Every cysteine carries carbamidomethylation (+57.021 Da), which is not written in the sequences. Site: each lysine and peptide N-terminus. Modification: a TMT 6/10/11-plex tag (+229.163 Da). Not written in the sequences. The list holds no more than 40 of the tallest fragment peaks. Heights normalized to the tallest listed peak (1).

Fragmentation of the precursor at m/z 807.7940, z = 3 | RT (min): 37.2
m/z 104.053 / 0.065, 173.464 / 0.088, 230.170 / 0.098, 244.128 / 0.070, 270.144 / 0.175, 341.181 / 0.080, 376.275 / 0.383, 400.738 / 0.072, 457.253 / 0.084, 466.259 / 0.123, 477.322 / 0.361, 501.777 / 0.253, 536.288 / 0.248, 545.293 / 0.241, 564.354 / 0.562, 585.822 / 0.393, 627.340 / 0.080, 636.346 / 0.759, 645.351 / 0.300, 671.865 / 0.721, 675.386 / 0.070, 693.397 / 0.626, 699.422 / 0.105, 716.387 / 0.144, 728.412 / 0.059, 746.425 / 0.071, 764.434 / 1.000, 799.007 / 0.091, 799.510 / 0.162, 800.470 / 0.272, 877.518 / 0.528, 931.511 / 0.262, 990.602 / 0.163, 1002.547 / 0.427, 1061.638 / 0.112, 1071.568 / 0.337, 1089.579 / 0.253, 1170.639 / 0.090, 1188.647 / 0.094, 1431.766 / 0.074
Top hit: LQLDTMASVTAALIAESTK, secure, 99%
Precursor error: -0.0 ppm; Share of listed intensity explained: 60%; Cleavages seen: 14 of 18; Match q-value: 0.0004; Protein: Putative oxysterol-binding protein (CTHT_0014900, G0S1U9); Protein's organism: Chaetomium thermophilum
Peak assignments: immonium M (104.053); whole tag (230.170); int TAA (244.128); y1 (376.275); y2 (477.322); y3 (564.354); y4-H2O (675.386); y4 (693.397); b4 (699.422); y5-H2O (746.425); y5 (764.434); b5 (800.470); y6 (877.518); b6 (931.511); y7 (990.602); b7 (1002.547); y8 (1061.638); b8-H2O (1071.568); b8 (1089.579); b9-H2O (1170.639); b9 (1188.647); b12 (1431.766)

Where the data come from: Material from Thermochaetoides thermophila was analysed. Sample details: strain: CGMCC 3.17990; material: mycelium; medium: CCM medium; time: 3 days growth; temperature: 30, 50 and 55 °C mixed in one TMT set; fraction: 2. Protease for the digest: trypsin. Instrument and fragmentation method: Q Exactive Plus, HCD.